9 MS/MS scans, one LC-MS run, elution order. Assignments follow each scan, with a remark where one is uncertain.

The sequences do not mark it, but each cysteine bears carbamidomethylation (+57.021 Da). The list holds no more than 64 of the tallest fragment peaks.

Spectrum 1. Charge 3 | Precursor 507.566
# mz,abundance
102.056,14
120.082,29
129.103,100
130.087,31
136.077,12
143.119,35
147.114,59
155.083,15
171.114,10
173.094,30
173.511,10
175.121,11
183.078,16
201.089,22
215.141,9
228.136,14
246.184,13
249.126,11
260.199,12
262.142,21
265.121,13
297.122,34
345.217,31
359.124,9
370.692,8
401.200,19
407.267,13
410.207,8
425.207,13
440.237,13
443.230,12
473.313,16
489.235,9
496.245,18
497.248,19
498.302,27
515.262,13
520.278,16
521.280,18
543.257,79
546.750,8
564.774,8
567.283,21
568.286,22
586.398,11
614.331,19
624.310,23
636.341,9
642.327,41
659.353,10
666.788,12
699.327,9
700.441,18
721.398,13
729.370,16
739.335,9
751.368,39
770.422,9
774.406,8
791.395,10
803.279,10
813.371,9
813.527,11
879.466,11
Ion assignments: y1 at 175.12; y6 at 791.40; y8^2+ at 489.24; y9^2+ at 546.75; b2 at 171.11; y11-H2O^2+ at 666.79; a2 at 143.12; imm(E) at 102.06
Putative IDs:
  GLEEDGETEEEKR [75%]
  something unlisted [25%]
Precursor neutral mass: 1519.676 Da

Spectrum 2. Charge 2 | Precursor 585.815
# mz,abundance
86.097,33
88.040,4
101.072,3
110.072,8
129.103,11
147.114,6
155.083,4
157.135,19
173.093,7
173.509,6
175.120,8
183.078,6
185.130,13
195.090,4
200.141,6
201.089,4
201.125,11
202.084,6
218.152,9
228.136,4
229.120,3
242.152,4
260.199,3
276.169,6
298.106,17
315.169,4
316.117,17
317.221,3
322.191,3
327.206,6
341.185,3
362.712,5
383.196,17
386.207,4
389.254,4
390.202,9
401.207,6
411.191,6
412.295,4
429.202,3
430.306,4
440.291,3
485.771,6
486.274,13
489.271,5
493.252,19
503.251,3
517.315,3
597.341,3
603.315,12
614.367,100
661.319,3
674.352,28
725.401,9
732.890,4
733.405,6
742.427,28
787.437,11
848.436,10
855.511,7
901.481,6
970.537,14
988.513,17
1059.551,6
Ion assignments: y1 at 175.12; y2 at 276.17; y3 at 389.25; y4 at 517.32; y5 at 614.37; y6 at 742.43; y7 at 855.51; y8 at 970.54; y8^2+ at 485.77; b2 at 201.09; b3 at 316.12; b4 at 429.20; y5-NH3 at 597.34; y6-NH3 at 725.40; y6-H2O^2+ at 362.71; b2-H2O at 183.08; b3-H2O at 298.11; b4-H2O at 411.19; a2 at 173.09; a4 at 401.21; int. DI-CO at 201.13; int. DI at 229.12; int. IQ at 242.15; imm(L/I) at 86.10; imm(D) at 88.04; imm(Q) at 101.07
Putative IDs:
  EADIQPQLTR [99%]
Intensity explained: 51%; Precursor neutral mass: 1169.615 Da

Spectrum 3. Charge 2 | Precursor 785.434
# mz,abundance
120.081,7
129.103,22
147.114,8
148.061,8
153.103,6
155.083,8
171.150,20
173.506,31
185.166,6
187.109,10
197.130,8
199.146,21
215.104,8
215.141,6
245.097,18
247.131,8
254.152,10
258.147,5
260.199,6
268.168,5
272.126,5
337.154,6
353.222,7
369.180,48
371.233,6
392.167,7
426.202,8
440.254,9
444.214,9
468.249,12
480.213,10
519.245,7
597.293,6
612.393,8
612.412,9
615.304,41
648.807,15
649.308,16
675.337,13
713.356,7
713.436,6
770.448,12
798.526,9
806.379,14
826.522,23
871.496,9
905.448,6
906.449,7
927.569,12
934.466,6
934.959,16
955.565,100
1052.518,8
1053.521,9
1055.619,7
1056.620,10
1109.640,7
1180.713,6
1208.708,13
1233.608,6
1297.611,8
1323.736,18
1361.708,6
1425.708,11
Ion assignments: y1 at 148.06; y2 at 247.13; y6 at 615.30; b5 at 612.39; b6 at 713.44; b7 at 826.52; b8 at 955.57; b10 at 1109.64; b11 at 1208.71; b12 at 1323.74; y6-H2O at 597.29; a7 at 798.53; a8 at 927.57; a11 at 1180.71; int. PGV at 254.15; int. GVD at 272.13; int. PGVD at 369.18; int. PGVDV at 468.25
Putative IDs:
  RITQITIEPGVDVE [99%]
Intensity explained: 42%; Precursor neutral mass: 1568.853 Da

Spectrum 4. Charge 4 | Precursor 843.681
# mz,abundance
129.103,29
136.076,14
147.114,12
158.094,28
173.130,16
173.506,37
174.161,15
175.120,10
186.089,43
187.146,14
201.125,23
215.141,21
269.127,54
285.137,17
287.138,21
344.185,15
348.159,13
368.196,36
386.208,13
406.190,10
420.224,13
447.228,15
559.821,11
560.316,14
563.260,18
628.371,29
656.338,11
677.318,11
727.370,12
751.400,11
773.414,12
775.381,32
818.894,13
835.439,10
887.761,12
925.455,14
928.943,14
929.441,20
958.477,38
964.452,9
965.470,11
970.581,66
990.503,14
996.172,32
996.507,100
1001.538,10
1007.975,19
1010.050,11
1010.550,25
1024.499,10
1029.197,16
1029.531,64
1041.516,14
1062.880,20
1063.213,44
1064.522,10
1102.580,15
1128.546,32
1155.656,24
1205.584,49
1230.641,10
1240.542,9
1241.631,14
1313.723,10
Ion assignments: y1 at 175.12; y3 at 406.19; y5 at 656.34; y6 at 727.37; y9^2+ at 563.26; y10 at 1240.54; y11^2+ at 677.32; y13^2+ at 775.38; y14^2+ at 818.89; y16^2+ at 928.94; y17^2+ at 964.45; y18^2+ at 1007.98; y19^2+ at 1064.52; y20^2+ at 1128.55; y22^2+ at 1205.58; y24^3+ at 887.76; y25^3+ at 925.46; y26^3+ at 958.48; y27^3+ at 996.17; y28^3+ at 1029.20; y29^3+ at 1062.88; b2 at 186.09; b3 at 287.14; b4 at 386.21; b20^2+ at 1010.05; b3-H2O at 269.13; b4-H2O at 368.20; b20-NH3^2+ at 1001.54; a2 at 158.09; int. TV-CO at 173.13; int. TV at 201.13; int. YSP at 348.16; int. YSPV at 447.23; imm(Y) at 136.08; y16^2+ isotope at 929.44; y27^3+ isotope at 996.51; b20^2+ isotope at 1010.55; y29^3+ isotope at 1063.21
Putative IDs:
  NATVIVLNHPGQISAGYSPVLDCHTAHIACR [99%]
Intensity explained: 63%; Precursor neutral mass: 3370.695 Da

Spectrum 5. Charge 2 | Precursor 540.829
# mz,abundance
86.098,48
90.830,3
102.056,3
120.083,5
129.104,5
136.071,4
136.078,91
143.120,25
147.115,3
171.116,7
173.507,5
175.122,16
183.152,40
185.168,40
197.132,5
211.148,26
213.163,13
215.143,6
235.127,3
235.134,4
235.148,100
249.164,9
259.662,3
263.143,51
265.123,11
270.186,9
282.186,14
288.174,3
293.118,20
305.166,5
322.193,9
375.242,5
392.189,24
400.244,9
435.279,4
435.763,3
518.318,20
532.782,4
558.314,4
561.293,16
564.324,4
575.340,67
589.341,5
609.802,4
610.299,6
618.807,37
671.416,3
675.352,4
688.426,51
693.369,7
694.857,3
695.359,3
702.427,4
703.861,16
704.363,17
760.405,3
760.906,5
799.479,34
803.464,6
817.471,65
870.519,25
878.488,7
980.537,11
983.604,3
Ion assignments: y1 at 175.12; y3 at 375.24; y5 at 589.34; y6 at 702.43; y7 at 799.48; y7^2+ at 400.24; y8 at 870.52; y8^2+ at 435.76; y9 at 983.60; b2 at 211.15; b3 at 282.19; a2 at 183.15; imm(L/I) at 86.10
Putative IDs:
  PIAPLVDSLR [99%]
Intensity explained: 22%; Precursor neutral mass: 1079.643 Da

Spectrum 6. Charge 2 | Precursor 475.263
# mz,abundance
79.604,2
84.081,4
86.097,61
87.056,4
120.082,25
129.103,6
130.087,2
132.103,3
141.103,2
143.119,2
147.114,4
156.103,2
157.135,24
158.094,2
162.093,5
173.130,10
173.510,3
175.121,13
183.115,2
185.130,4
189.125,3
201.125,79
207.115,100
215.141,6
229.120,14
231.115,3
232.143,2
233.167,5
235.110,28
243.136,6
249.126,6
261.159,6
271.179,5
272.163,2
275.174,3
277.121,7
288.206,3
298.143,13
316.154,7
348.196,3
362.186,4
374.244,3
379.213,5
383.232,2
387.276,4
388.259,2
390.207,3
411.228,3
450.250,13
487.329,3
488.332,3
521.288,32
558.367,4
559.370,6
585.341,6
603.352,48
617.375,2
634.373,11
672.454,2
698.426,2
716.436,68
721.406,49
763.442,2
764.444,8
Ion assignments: y1 at 175.12; y2 at 232.14; y3 at 379.21; y4 at 450.25; y5 at 521.29; y6 at 634.37; y7 at 721.41; b2 at 229.12; b3 at 316.15; y1-NH3 at 158.09; y3-NH3 at 362.19; b3-H2O at 298.14; b4-H2O at 411.23; a2 at 201.13; int. LA-CO at 157.14; int. LA at 185.13; int. SLA at 272.16; imm(L/I) at 86.10; imm(F) at 120.08
Putative IDs:
  DISLAAFGR [99%]
Intensity explained: 47%; Precursor neutral mass: 948.511 Da

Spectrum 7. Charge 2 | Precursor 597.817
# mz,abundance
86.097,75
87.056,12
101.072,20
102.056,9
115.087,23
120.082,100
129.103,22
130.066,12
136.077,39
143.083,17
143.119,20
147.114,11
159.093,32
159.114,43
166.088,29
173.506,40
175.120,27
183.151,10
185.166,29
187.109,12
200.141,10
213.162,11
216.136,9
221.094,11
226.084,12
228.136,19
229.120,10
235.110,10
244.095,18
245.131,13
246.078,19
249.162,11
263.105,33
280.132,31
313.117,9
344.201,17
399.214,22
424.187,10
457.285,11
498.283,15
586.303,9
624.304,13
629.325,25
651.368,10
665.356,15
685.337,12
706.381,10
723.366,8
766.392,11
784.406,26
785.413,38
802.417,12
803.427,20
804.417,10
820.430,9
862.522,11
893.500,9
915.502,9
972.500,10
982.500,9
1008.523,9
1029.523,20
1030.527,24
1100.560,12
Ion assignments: y1 at 166.09; y2 at 280.13; b2 at 244.10; b7 at 802.42; b8 at 915.50; y2-NH3 at 263.11; b2-H2O at 226.08; b3-H2O at 313.12; b6-H2O at 685.34; b7-H2O at 784.41; a1 at 102.06; int. PFV at 344.20; int. PFVL at 457.29; imm(L/I) at 86.10; imm(N) at 87.06; imm(F) at 120.08
Putative IDs:
  ENSKPFVLNF [80%]
  something unlisted [20%]
Precursor neutral mass: 1193.619 Da

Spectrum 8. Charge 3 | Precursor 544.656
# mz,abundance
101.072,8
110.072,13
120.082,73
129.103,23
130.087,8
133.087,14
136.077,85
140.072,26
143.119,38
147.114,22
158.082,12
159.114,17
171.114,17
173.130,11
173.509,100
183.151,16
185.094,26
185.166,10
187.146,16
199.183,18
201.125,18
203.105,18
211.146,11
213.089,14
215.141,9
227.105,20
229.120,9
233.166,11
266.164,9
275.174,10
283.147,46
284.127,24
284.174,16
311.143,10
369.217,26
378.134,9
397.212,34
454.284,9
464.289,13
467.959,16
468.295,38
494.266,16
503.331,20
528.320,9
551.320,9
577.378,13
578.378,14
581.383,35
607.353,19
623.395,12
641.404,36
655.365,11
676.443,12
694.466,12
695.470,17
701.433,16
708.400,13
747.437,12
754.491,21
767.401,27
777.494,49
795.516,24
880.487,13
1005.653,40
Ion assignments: y1 at 147.11; y2 at 284.17; y4 at 468.30; y5 at 581.38; y6 at 694.47; y7 at 795.52; y9 at 1005.65; y9^2+ at 503.33; y13^2+ at 701.43; y13^3+ at 467.96; y1-H2O at 129.10; y1-NH3 at 130.09; y2-H2O at 266.16; b2-H2O at 213.09; a2 at 203.11; int. PEG at 284.13; int. PEGL at 397.21; int. PEGLP at 494.27; int. PEGLPL at 607.35; imm(H) at 110.07
Putative IDs:
  ETPEGLPLTILLAHK [99%]
Intensity explained: 31%; Precursor neutral mass: 1630.946 Da

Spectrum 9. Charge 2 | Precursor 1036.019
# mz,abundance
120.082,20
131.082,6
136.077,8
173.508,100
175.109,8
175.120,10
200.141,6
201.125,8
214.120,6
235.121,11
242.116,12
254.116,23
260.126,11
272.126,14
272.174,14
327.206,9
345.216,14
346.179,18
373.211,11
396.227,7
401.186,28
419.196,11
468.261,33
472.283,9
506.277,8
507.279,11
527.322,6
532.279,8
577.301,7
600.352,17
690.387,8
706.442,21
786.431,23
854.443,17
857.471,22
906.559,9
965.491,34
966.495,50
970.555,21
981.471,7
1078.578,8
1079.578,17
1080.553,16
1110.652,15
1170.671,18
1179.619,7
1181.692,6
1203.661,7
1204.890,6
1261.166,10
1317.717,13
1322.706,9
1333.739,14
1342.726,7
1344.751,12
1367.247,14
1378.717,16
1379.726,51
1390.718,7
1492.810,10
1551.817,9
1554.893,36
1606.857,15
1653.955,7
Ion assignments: y1 at 175.12; y2 at 272.17; y5 at 600.35; y6 at 786.43; y7 at 857.47; y8 at 970.56; y10 at 1170.67; y11 at 1333.74; imm(F) at 120.08; imm(Y) at 136.08
Putative IDs:
  FASTDSEYSLLAWTNIPR [80%]
  FASTDSEYSLLAWTNLPR [10%]
Precursor neutral mass: 2070.023 Da

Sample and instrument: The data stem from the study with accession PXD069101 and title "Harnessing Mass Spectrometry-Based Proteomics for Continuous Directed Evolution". Sample source (organism): Saccharomyces cerevisiae. Yeast OrthoRep populations carrying the Arabidopsis methionine synthases AtMS1 or AtMS2 were continuously evolved under rising selenomethionine in methionine-free medium. Label-free untargeted proteomics compared evolved with unevolved (starter) populations of each enzyme to assess target enzyme abundance and host methionine metabolic adaptation. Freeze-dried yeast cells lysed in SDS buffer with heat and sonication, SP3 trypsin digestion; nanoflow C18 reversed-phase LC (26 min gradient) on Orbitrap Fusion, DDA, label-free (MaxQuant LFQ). Sample conditions: method: nano C18 LC, Orbitrap Fusion DDA, label-free. For digestion, trypsin was used. Precursors were fragmented using HCD.